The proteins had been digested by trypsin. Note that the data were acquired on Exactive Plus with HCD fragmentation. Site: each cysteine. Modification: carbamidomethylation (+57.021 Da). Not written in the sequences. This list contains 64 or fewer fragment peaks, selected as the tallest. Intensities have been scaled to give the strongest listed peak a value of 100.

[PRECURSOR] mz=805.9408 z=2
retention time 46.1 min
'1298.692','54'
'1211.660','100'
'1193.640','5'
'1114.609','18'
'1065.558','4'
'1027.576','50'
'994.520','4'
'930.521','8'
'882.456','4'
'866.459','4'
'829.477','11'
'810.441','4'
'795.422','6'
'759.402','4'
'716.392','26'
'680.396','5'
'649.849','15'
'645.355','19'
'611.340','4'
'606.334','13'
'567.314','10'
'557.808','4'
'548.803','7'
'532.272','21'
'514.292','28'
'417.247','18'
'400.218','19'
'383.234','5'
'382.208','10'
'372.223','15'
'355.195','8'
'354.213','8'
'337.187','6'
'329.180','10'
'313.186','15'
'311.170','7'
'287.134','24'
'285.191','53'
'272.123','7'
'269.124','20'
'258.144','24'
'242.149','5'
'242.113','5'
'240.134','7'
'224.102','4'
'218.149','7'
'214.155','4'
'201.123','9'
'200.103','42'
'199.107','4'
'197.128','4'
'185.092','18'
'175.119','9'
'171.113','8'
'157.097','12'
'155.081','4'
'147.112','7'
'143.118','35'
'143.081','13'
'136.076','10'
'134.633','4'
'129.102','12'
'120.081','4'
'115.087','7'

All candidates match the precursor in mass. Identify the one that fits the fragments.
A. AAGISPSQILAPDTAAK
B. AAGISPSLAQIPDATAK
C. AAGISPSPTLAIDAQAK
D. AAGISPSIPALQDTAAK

AAGISPSPTLAIDAQAK (C). Matched ions (b and y): 14 for A, 14 for B, 20 for C and 14 for D.

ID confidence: confident, 99%
Explained peaks: {"a2": 115.09, "y1-H2O": 129.10, "b2": 143.08, "internal GI-CO": 143.12, "y1": 147.11, "internal SP-CO": 157.10, "internal GI": 171.11, "internal SP": 185.09, "internal PT": 199.11, "b3": 200.10, "y2-NH3": 201.12, "y2": 218.15, "internal GIS-H2O": 240.13, "internal AGI": 242.15, "internal GIS": 258.14, "internal SPS": 272.12, "a4": 285.19, "b4": 313.19, "y3-NH3": 329.18, "internal GISP": 355.20, "a5": 372.22, "b5-H2O": 382.21, "b5": 400.22, "y4": 417.25, "y10²⁺": 514.29, "y5": 532.27, "y11-H2O²⁺": 548.80, "y11²⁺": 557.81, "internal PSPTLA": 567.31, "y12²⁺": 606.33, "internal PTLAID": 611.34, "y6": 645.36, "y13²⁺": 649.85, "y7": 716.39, "y8": 829.48, "y9": 930.52, "y10": 1027.58, "y11": 1114.61, "y12-H2O": 1193.64, "y12": 1211.66, "y13": 1298.69}